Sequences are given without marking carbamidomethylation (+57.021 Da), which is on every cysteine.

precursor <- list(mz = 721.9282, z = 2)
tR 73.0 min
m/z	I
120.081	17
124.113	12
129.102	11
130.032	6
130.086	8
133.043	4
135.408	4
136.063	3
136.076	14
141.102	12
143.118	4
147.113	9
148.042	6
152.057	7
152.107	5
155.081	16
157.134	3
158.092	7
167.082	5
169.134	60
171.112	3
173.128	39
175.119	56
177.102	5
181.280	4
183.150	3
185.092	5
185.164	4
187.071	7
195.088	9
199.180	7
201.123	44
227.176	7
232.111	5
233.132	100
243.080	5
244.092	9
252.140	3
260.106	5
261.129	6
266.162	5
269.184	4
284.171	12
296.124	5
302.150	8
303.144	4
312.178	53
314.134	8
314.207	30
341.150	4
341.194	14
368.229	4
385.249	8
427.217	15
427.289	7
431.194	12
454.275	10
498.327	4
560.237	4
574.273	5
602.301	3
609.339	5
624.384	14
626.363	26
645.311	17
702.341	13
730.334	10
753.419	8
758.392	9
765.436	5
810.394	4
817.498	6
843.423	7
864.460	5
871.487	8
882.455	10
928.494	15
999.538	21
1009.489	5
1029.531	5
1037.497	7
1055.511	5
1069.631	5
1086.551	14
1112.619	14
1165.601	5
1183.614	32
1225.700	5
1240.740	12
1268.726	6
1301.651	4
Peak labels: y1+ +R (175.119), y3+ +PL (385.249), y6+ +PGS (626.363), b2+ +SI (201.123), b3+ +I (314.207), b4+ +L (427.289), b5+ +A (498.327), b7+ +YR (817.498), b12+ (1268.726), y1-NH3+ (158.092), y3-NH3+ (368.229), y4-H2O+ (454.275), y6-NH3+ (609.339), y7-NH3+ (765.436), y8-NH3+ (928.494), y9-NH3+ (999.538), y10-NH3+ (1112.619), y11-NH3+ (1225.700), a2+ (173.128), a12+ (1240.740), imm(Y) (136.076)
Best hit: SIILAYRPGSPLR [99%]
PTMs: none
Explained intensity: 32%
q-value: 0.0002
Observed mass: 1441.842 Da
Likely also present: M[Oxidation]IPGFEEGLIGHK/2 at m/z 722.37, with y1+ (147.113), b2+ (261.129), y2+ (284.171), y3+ (341.194), y6+ (624.384), y7+ (753.419), y9+ (1029.531), y10+ (1086.551), y11+ (1183.614)

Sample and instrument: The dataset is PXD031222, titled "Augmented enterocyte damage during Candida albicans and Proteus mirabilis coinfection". The study's record names Candida albicans and Proteus mirabilis HI4320. Recorded for this sample: strain: HI4320; medium: KBM cell culture medium; treatment: none (unconditioned medium); time: 5 h. Proteolysis: trypsin. Analysis was carried out on Q Exactive HF.